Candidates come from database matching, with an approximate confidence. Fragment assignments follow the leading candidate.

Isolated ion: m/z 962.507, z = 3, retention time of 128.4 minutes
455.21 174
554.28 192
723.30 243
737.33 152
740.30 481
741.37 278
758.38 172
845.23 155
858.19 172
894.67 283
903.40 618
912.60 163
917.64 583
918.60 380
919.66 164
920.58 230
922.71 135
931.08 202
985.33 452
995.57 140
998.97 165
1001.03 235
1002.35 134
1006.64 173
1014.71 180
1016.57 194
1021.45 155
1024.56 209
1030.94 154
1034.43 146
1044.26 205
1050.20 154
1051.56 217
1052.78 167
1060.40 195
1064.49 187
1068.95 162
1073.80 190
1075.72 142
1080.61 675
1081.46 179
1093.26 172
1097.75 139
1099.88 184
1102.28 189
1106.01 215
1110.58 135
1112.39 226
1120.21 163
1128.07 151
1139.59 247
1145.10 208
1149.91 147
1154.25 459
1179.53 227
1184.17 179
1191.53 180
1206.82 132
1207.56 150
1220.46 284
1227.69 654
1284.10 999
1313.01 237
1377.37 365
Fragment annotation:
917.64 → y8+
1080.61 → y9+ +Y
1179.53 → y10+ +V
903.40 → b17++
985.33 → b18++ +Y
1154.25 → b21++ +PKL
1227.69 → b22++ +F
1284.10 → b23++ +I
1313.01 → b24++ +G
1377.37 → b25++ +E
894.67 → b17-H2O++
1097.75 → b20++ or b11-H2O+
918.60 → y8+ isotope
1081.46 → y9+ isotope
Proposed peptides: {"DSPVFGSKLALQTFSQVYPKLFIGEN": "probable, 90%"}
Chemical formula: C135H205N31O39
Bond coverage: 8 of 25
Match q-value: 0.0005
Organism: Schizosaccharomyces pombe
Observed mass: 2884.499 Da
Order not fixed by the main ion series: D1-Q16, P19-L21

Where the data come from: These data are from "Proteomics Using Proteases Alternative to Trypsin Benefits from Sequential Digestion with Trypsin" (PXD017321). The sample was sourced from Schizosaccharomyces pombe OY26. Experimental condition: strain: oy26; material: whole cell lysate; extract: in-gel digest with AspN. Digested with Asp-N. Measured on LTQ Orbitrap Elite (CID). Fragment tolerance: 0.5 m/z.